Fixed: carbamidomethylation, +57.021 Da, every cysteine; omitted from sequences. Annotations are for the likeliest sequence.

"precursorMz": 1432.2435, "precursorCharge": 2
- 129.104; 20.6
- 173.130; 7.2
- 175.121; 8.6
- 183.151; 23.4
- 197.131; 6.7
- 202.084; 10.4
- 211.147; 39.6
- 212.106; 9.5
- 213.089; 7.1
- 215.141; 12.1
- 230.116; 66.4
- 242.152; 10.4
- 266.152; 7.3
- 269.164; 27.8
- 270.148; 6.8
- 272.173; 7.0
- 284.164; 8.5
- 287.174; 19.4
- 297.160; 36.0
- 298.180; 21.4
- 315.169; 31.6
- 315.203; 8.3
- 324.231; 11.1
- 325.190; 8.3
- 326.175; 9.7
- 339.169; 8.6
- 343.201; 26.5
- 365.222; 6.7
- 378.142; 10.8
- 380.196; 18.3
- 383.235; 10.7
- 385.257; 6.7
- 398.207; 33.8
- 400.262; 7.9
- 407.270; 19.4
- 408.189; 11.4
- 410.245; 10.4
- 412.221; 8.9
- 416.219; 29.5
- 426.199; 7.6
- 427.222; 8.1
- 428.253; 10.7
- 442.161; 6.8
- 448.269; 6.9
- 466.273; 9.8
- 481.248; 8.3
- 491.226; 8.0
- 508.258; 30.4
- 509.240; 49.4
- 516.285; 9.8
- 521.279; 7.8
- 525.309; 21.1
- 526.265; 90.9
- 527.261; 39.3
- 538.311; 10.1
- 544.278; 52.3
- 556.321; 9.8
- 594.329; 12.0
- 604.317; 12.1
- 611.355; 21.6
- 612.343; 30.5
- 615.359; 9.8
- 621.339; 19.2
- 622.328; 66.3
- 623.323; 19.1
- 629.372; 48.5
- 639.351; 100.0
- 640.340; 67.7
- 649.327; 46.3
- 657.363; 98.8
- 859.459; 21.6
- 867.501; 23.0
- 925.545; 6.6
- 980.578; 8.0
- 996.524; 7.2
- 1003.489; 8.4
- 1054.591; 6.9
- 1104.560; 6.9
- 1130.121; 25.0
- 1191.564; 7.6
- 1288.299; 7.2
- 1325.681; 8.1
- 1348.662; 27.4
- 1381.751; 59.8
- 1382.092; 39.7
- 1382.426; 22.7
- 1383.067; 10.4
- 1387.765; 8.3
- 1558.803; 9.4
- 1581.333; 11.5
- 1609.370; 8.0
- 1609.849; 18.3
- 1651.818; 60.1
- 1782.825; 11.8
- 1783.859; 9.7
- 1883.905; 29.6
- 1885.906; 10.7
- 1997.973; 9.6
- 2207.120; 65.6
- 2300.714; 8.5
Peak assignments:
- 649.327: y6
- 859.459: y8 +PI
- 996.524: y9 +H
- 1325.681: y12 +DIT
- 1651.818: y15 +PND
- 1782.825: y16 +M
- 1883.905: y17 +T
- 2207.120: y20 +PIL
- 202.084: b3 +GGS
- 315.169: b4 +I
- 416.219: b5 +T
- 544.278: b6 +Q
- 657.363: b7 +I
- 867.501: b9 +PI
- 980.578: b10 +L
- 297.160: b4-H2O
- 398.207: b5-H2O
- 526.265: b6-H2O
- 639.351: b7-H2O
- 640.340: b7-NH3
- 287.174: a4
- 516.285: a6
- 324.231: int IPI
- 325.190: int ITQ-H2O
- 326.175: int IPD
- 343.201: int ITQ
- 427.222: int PDLT
- 442.161: int PNDD
- 556.321: int PILTM
Best match: GGSITQIPILTMPNDDITHPIPDLTGF [0.99]
Modifications: none; Chemical formula: C128H203N31O41S; Share of listed intensity explained: 44%; Cleavages seen: 13 of 26; From protein: V-type proton ATPase subunit B, kidney isoform (ATP6V1B1, P15313); Position in protein: 339-365; Species: Homo sapiens; Order not shown by the fragments: G1-S3, P8-I9, P13-D15, D16-T18, P20-I21, P22-F27

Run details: This one is from Homo sapiens. These are HCD spectra.